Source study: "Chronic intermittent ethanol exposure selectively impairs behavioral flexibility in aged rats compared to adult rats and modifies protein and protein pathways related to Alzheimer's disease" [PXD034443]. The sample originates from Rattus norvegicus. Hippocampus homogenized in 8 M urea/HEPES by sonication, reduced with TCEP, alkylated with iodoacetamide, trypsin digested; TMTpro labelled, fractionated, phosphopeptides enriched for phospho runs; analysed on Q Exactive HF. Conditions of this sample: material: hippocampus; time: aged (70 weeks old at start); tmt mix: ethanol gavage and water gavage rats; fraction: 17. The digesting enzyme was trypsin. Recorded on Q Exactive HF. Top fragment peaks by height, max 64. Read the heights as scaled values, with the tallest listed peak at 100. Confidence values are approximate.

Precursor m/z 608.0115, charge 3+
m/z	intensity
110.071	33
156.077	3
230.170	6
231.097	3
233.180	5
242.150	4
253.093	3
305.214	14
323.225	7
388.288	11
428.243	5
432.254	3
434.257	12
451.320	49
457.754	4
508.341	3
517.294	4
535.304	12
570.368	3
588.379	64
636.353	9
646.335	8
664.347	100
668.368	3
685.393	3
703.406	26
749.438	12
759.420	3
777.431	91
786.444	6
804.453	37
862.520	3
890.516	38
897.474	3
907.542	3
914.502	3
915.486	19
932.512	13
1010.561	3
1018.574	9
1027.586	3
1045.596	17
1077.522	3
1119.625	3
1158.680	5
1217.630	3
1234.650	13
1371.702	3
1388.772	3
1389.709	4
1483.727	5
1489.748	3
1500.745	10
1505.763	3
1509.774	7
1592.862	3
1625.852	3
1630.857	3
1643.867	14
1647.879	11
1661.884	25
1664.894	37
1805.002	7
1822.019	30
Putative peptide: [TMTpro]-ETEILQTDHK[TMTpro] [0.99]
Molecular formula: C67[13C]14H134N16[15N]4O26; Calculated mass: 1821.0129 Da; Error: -0.1 ppm; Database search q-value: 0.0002; Neutral mass: 1821.013 Da
Peak annotations:
* 110.071 = imm(H)
* 231.097 = internal TE
* 242.150 = internal LQ
* 253.093 = internal DH
* 305.214 = tag ion
* 434.257 = b1
* 451.320 = y1
* 457.754 = y5-H2O++
* 517.294 = b2-H2O
* 535.304 = b2
* 570.368 = y2-H2O
* 588.379 = y2
* 636.353 = a3
* 646.335 = b3-H2O
* 664.347 = b3
* 685.393 = y3-H2O
* 703.406 = y3
* 749.438 = a4
* 759.420 = b4-H2O
* 777.431 = b4
* 786.444 = y4-H2O
* 804.453 = y4
* 862.520 = a5
* 890.516 = b5
* 914.502 = y5-H2O
* 915.486 = y5-NH3
* 932.512 = y5
* 1018.574 = b6
* 1027.586 = y6-H2O
* 1045.596 = y6
* 1119.625 = b7
* 1158.680 = y7
* 1217.630 = b8-NH3
* 1234.650 = b8
* 1371.702 = b9
* 1388.772 = y9
* 1822.019 = precursor